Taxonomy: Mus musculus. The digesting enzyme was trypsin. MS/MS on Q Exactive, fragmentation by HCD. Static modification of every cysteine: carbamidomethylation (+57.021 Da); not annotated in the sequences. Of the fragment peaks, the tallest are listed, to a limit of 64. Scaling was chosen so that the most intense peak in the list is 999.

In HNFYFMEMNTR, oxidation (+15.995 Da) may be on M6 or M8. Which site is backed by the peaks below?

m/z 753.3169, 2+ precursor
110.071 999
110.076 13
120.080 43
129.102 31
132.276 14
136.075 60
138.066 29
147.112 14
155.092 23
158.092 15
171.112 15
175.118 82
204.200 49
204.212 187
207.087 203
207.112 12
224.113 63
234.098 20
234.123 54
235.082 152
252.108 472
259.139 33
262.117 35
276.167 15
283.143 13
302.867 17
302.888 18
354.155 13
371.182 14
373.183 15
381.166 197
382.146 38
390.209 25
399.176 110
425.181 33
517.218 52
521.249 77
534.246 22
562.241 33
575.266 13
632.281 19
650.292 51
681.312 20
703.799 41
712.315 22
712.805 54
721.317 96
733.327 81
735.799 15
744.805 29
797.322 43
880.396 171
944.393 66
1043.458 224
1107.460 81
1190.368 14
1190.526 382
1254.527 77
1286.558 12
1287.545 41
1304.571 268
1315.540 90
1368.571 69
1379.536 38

Modification site M6, peptide HNFYFM(ox)EMNTR. M6 fits y4 at 521.249 and y5 at 650.292; the alternative, M8, fails to.

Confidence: very strong, 99%
Annotated peaks: 175.118 y1, 276.167 y2, 390.209 y3, 521.249 y4, 650.292 y5, 797.322 y6, 944.393 y7, 1107.460 y8, 1254.527 y9, 1368.571 y10, 252.108 b2, 399.176 b3, 562.241 b4, 158.092 y1-NH3, 259.139 y2-NH3, 373.183 y3-NH3, 632.281 y5-H2O, 733.327 y6-CH4SO, 880.396 y7-CH4SO, 1043.458 y8-CH4SO, 1190.526 y9-CH4SO, 1304.571 y10-CH4SO, 234.098 b2-H2O, 235.082 b2-NH3, 381.166 b3-H2O, 382.146 b3-NH3, 224.113 a2, 371.182 a3, 534.246 a4, 721.317 parent-CH4SO++, 744.805 parent-NH3++, 234.123 internal NF-CO, 262.117 internal NF, 425.181 internal NFY, 110.071 immonium H, 120.080 immonium F, 136.075 immonium Y